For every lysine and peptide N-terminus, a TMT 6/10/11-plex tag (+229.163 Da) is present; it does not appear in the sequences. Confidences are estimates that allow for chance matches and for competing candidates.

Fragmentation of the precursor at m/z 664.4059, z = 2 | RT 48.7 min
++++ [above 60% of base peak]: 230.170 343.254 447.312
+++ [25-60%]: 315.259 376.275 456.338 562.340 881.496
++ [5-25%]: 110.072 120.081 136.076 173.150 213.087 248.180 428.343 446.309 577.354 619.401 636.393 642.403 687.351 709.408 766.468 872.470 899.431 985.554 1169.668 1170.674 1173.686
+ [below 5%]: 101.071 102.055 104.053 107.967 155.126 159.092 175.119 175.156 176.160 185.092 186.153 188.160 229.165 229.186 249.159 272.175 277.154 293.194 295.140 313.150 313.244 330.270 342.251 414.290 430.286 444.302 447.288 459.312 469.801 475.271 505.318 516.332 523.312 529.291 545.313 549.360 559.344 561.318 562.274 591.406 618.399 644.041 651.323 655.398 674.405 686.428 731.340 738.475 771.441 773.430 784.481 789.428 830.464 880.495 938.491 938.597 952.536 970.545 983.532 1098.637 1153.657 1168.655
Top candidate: LIYFN[Deamidated]AK
Assignment confidence: 0.99
Modified residues: deamidation on N5
Molecular formula: C59[13C]8H104N10[15N]2O15
Explained intensity: 69%
Cleavages seen: 6 of 6
Source protein: glutathione transferase (PGDS, I6LWU2)
Position in protein: 6-12
Precursor neutral mass: 1326.797 Da
Residues the ladder does not order: none
Peak labels:
y1	376.28
y2	447.31
y3	562.34
y4	709.41
y5	872.47
y6	985.55
b1	343.25
b2	456.34
b3	619.40
b4	766.47
b5	881.50
b6	952.54
y2-NH3	430.29
y3-NH3	545.31
a1	315.26
a2	428.34
a3	591.41
a4	738.48
parent-H2O^2	655.40
int(IY-CO)	249.16
int(IY)	277.15
F immonium	120.08
Y immonium	136.08
cleaved tag	230.17

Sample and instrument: The sample was obtained from Eriocheir sinensis. Sample details: material: androgenic gland. The proteins were cleaved with trypsin. The spectra come from Q Exactive HF, and fragmentation was by HCD.